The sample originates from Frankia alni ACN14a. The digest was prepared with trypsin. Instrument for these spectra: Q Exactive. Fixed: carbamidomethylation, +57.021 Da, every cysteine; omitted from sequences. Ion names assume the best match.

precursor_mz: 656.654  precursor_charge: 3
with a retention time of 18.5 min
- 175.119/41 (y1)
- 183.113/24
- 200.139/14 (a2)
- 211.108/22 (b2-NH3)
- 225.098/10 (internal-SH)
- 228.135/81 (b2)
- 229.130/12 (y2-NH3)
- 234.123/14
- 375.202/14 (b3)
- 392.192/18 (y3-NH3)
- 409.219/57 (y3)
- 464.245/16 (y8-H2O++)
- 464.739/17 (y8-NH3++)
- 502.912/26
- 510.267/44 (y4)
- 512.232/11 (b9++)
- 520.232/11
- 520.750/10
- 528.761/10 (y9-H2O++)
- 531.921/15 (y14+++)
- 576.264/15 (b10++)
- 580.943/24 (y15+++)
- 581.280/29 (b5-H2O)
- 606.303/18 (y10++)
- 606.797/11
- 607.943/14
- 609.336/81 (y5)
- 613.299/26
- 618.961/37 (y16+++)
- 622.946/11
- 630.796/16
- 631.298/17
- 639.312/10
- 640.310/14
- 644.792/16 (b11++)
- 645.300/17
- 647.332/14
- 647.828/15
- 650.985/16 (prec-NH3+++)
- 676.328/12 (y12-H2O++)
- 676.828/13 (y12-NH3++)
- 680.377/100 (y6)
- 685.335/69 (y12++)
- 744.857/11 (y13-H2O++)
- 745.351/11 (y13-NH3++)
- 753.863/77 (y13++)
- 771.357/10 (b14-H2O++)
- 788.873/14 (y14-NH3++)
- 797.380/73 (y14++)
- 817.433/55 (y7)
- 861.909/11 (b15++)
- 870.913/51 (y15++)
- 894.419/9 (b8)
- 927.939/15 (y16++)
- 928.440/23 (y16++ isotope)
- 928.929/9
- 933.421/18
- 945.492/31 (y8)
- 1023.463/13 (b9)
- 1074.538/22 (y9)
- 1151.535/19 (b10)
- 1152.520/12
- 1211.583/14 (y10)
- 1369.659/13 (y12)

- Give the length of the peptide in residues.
  The peptide is 17 residues long.

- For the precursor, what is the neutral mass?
  Mass (neutral) 1966.940 Da, computed as (m/z − 1.00728) × 3.

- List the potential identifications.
  LNFSHGTHEQHAVTYAR (0.99)